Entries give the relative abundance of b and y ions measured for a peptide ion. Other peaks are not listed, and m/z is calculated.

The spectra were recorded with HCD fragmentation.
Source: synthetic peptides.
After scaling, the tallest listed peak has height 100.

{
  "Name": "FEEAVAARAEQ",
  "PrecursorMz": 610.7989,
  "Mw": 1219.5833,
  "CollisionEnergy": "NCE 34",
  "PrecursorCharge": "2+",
  "mz_array": [147.076, 276.119, 277.118, 323.169, 347.156, 372.704, 406.161, 477.198, 503.257, 537.265, 574.294, 576.266, 645.331, 647.304, 744.400, 815.437, 874.442, 944.480, 945.479, 1073.522, 1074.521],
  "intensity_array": [14.5, 1.0, 83.8, 1.0, 1.3, 1.0, 29.4, 19.7, 10.5, 0.8, 30.0, 1.6, 100.0, 0.5, 58.9, 49.6, 3.2, 66.2, 23.2, 9.3, 7.9],
  "label": ["y1", "y2", "b2", "y6++", "y3", "y7++", "b3", "b4", "y4", "y10++", "y5", "b5", "y6", "b6", "y7", "y8", "b8", "y9", "b9", "y10", "b10"]
}

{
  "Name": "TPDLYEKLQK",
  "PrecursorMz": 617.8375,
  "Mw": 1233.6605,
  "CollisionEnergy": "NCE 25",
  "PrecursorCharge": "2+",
  "mz_array": [147.113, 199.108, 275.171, 314.135, 388.255, 427.219, 461.274, 516.350, 518.787, 544.785, 567.314, 590.282, 645.393, 719.325, 808.456, 847.420, 921.540, 960.504, 1036.567, 1088.562],
  "intensity_array": [19.8, 17.8, 4.7, 27.3, 5.3, 19.0, 4.2, 5.8, 43.4, 4.3, 100.0, 12.7, 16.3, 6.7, 40.0, 4.8, 15.2, 10.7, 31.4, 18.7],
  "label": ["y1", "b2", "y2", "b3", "y3", "b4", "y7++", "y4", "y8++", "b9++", "y9++", "b5", "y5", "b6", "y6", "b7", "y7", "b8", "y8", "b9"]
}

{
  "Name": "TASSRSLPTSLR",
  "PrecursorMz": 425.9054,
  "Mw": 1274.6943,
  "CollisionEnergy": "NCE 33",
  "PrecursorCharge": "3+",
  "mz_array": [173.092, 175.119, 287.171, 352.190, 375.235, 476.283, 508.796, 552.312, 573.336, 587.831, 590.289, 703.373, 773.452],
  "intensity_array": [14.0, 18.8, 12.1, 1.4, 6.9, 11.8, 6.3, 100.0, 26.6, 34.3, 6.2, 10.6, 2.9],
  "label": ["b2", "y1", "y5++", "b7++", "y3", "y4", "y9++", "y10++", "y5", "y11++", "b6", "b7", "y7"]
}

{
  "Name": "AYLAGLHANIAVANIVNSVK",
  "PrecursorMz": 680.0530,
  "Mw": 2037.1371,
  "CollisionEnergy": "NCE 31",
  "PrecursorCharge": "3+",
  "mz_array": [147.113, 235.108, 246.181, 348.192, 447.256, 456.240, 512.782, 546.325, 548.301, 659.409, 725.412, 773.452, 810.465, 844.489, 845.984, 902.526, 911.473, 943.557, 1014.594, 1024.557, 1095.595],
  "intensity_array": [39.5, 91.4, 15.1, 48.7, 40.2, 35.2, 28.1, 68.3, 35.0, 17.9, 30.3, 77.8, 19.3, 100.0, 46.6, 79.0, 62.3, 52.2, 39.1, 34.5, 56.6],
  "label": ["y1", "b2", "y2", "b3", "y4", "b9++", "b10++", "y5", "b11++", "y6", "y14++", "y7", "y16++", "y8", "y17++", "y18++", "b9", "y9", "y10", "b10", "b11"]
}

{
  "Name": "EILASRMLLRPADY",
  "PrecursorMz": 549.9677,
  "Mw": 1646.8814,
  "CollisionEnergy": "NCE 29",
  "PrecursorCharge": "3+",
  "mz_array": [182.081, 243.134, 297.108, 356.218, 465.198, 567.808, 592.353, 611.324, 621.299, 646.843, 676.398, 703.385, 733.911, 734.383, 759.927, 801.429, 847.467, 978.508],
  "intensity_array": [28.4, 8.2, 2.6, 0.9, 4.7, 4.4, 1.3, 44.0, 3.5, 94.8, 1.0, 100.0, 2.3, 10.4, 2.4, 1.2, 3.1, 1.0],
  "label": ["y1", "b2", "y2", "b3", "y4", "y9++", "b10++", "y10++", "y5", "y11++", "b12++", "y12++", "b13++", "y6", "y13++", "b7", "y7", "y8"]
}

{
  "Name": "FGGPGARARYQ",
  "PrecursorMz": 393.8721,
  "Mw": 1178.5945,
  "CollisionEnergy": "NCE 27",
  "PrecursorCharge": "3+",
  "mz_array": [147.076, 205.097, 262.119, 310.140, 347.193, 382.712, 411.222, 435.738, 459.749, 466.241, 488.260, 516.770, 517.270, 537.278],
  "intensity_array": [0.5, 3.4, 0.5, 0.4, 0.1, 0.2, 1.2, 0.1, 5.3, 0.3, 23.5, 100.0, 47.9, 0.5],
  "label": ["y1", "b2", "b3", "y2", "y5++", "y6++", "y7++", "b9++", "y8++", "y3", "y9++", "y10++", "b10++", "y4"]
}

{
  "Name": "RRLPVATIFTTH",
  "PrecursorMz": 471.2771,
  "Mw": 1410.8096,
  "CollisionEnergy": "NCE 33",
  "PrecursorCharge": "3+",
  "mz_array": [156.077, 157.108, 213.650, 257.124, 311.711, 313.210, 347.230, 358.172, 397.753, 426.294, 454.295, 505.241, 527.830, 578.353, 618.325, 628.877, 719.372, 790.409, 794.500, 907.584],
  "intensity_array": [100.0, 1.6, 1.0, 15.2, 2.0, 0.9, 1.9, 4.7, 17.0, 0.7, 28.9, 5.7, 28.1, 20.3, 1.3, 12.4, 1.0, 1.8, 1.0, 3.4],
  "label": ["y1", "b2++", "b3++", "y2", "b5++", "b2", "b6++", "y3", "b7++", "b3", "b8++", "y4", "b9++", "b10++", "y5", "b11++", "y6", "y7", "b7", "b8"]
}